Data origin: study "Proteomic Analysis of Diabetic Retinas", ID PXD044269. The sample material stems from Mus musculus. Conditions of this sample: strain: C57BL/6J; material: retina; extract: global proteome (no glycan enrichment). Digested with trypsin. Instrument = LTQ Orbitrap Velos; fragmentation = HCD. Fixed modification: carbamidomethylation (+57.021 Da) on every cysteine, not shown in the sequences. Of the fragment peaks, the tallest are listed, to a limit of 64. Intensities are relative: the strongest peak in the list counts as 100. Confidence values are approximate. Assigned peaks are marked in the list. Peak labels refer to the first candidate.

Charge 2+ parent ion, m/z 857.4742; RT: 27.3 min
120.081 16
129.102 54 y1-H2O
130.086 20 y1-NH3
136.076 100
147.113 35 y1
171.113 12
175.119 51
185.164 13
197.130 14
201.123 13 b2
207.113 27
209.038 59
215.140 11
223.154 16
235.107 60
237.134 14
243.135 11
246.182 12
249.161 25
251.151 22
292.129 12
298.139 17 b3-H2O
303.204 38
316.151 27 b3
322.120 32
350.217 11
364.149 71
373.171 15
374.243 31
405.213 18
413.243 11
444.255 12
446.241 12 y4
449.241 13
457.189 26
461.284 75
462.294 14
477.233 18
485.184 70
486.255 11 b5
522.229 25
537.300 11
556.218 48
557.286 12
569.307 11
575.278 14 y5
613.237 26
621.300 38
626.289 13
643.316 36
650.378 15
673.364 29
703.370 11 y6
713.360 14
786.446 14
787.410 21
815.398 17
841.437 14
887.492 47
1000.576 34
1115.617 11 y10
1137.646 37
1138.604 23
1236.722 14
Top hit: ISDLGLAVELKEGQNK
Chance of being right: 90%
Modified residues: none
Calculated mass: 1712.9309 Da
Precursor error: +1.7 ppm
Intensity explained: 14%
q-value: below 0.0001
Source protein: Rhodopsin kinase GRK1 (Grk1, Q9WVL4)
Position in protein: 333-348
Species: Mus musculus
Measured neutral mass: 1712.934 Da
Residues whose order the peaks leave open: I1-S2, L4-G5, A7-L10, G13-N15
Apparently also in the isolation window: YAEIVHLTLPDGTKR/2 at m/z 856.97, with 175.119 y1; 235.107 b2; 364.149 b3; 461.284 y4; 477.233 b4; 673.364 y6; 713.360 b6; 786.446 y7; 887.492 y8; 1000.576 y9